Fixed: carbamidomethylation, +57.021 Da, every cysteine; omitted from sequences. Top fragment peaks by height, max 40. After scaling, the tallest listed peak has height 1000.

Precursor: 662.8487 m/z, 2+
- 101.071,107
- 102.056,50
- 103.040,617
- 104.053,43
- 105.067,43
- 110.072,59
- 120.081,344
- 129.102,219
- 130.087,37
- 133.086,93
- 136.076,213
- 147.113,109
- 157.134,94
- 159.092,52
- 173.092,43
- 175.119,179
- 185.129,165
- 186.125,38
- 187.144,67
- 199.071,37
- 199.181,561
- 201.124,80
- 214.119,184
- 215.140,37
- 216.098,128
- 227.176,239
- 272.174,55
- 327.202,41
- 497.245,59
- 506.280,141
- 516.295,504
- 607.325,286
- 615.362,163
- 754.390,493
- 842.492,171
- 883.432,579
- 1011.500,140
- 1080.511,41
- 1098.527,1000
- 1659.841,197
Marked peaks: 175.12 = y_1 | 506.28 = y_4 | 607.33 = y_5 | 754.39 = y_6 | 883.43 = y_7 | 1011.50 = y_8 | 1098.53 = y_9 | 227.18 = b_2 | 497.25 = y_8-H2O^2 | 1080.51 = y_9-H2O | 199.18 = a_2 | 201.12 = int(LS) | 216.10 = int(SQ) | 101.07 = immonium Q | 102.06 = immonium E | 104.05 = immonium M | 120.08 = immonium F
Top hit: LLSQEFTSLMR
Confidence in the match: very strong, 99%
Modifications: none
Calculated mass: 1323.6857 Da
Explained intensity: 58%
Bond coverage: 7 of 10
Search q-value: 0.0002
From protein: Probable eukaryotic initiation factor 4A (Tb10.70.3290, Q38BK1)
Residues: 186-196
Taxon: Trypanosoma brucei

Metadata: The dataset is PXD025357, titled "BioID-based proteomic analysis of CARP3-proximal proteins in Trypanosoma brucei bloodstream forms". Organism of origin: Trypanosoma brucei. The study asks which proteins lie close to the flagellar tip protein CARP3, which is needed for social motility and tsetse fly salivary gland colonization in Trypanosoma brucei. Sample details: material: cells; time: bloodstream form. Proteolytic enzyme: trypsin. The measurements were made on Q Exactive. Fragments with a clear isotope pattern were recalculated as singly charged ions.